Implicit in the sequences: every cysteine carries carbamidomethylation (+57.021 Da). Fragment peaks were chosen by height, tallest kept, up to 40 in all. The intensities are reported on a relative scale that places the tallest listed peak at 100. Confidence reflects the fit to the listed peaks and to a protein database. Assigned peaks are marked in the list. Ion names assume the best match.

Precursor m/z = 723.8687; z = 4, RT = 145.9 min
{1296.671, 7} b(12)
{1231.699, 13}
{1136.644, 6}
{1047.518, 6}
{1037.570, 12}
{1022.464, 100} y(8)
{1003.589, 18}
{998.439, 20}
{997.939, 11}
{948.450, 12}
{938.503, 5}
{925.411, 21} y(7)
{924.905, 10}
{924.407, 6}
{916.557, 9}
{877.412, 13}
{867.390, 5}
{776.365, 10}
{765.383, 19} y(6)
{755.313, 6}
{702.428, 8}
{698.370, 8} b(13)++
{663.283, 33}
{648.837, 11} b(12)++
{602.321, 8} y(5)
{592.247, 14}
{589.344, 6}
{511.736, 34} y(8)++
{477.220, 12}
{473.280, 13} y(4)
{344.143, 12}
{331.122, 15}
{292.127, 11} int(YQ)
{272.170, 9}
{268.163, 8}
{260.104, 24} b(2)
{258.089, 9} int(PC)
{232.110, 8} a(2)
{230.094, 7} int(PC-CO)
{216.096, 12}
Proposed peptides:
1. VCVGGPSYIHLLVYQALPCYEGQLR (90%)
Modified residues: only the fixed ones
Molecular formula: C131H202N34O36S2
Calculated monoisotopic mass: 2891.4462 Da
Share of listed intensity explained: 49%
Residues whose order the peaks leave open: V1-C2, V3-L12, Y14-L17, G22-R25

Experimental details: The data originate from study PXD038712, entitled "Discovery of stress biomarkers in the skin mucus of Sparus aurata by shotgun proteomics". Species of origin: Sparus aurata. The sample: material: skin mucus; treatment: hypoxia. The protease here was trypsin. The data come from Q Exactive.